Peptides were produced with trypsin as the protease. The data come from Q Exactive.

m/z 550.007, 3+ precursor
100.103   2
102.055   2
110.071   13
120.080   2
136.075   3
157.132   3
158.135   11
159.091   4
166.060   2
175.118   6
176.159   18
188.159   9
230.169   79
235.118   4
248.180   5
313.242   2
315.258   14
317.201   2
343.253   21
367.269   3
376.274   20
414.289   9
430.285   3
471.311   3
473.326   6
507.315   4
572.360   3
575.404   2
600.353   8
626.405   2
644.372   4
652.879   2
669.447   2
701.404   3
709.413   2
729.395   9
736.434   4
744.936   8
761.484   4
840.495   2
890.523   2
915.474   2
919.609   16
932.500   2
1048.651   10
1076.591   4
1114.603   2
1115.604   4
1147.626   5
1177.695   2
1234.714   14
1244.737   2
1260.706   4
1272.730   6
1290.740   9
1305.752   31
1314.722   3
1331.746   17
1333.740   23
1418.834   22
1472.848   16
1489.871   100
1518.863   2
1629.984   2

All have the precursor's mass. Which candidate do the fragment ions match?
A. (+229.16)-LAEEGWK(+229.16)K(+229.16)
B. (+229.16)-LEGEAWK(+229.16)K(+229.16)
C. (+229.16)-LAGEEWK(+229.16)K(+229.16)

(+229.16)-LAGEEWK(+229.16)K(+229.16), choice C. Matched b and y ions by option: 10 for A, 8 for B and 14 for C.

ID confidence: 0.99
What each peak is: {"102.055": "imm(E)", "159.091": "imm(W)", "230.169": "cleaved tag", "315.258": "a1", "343.253": "b1", "367.269": "y2(2+)", "376.274": "y1", "414.289": "b2", "471.311": "b3", "572.360": "a4", "600.353": "b4", "644.372": "y7-H2O(2+)", "701.404": "a5", "729.395": "b5", "915.474": "b6", "919.609": "y3", "1048.651": "y4", "1177.695": "y5", "1234.714": "y6", "1244.737": "a7", "1272.730": "b7", "1305.752": "y7"}